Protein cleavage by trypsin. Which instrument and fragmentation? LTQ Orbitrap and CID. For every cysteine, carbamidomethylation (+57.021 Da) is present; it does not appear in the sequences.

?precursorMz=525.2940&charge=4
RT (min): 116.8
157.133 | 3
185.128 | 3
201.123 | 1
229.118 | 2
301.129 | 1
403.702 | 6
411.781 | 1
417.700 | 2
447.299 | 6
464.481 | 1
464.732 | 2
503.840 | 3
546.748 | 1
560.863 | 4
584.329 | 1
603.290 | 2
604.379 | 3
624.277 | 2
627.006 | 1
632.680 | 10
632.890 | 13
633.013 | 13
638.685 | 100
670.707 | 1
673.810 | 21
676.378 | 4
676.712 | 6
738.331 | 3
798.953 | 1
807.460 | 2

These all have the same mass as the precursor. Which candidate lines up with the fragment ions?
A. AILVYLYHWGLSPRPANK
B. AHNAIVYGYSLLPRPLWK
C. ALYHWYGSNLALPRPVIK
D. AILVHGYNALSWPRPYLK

It's C: ALYHWYGSNLALPRPVIK. Matched b and y fragment ions: 3 for A, 1 for B, 14 for C and 3 for D.

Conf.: 99%
Interpreted peaks: {"y7^2+": 411.78, "y8^2+ +A": 447.30, "y9^2+ +L": 503.84, "y10^2+ +N": 560.86, "y11^2+ +S": 604.38, "y12^2+ +G": 632.89, "y14^2+ +WY": 807.46, "y15^3+ +H": 584.33, "y16^3+ +Y": 638.69, "y17^3+ +L": 676.38, "b2 +AL": 185.13, "b6^2+": 417.70, "b9^2+ +GSN": 546.75, "b10^2+ +L": 603.29, "y14-NH3^2+": 798.95, "a2": 157.13, "int. YH": 301.13, "y17^3+ isotope": 676.71}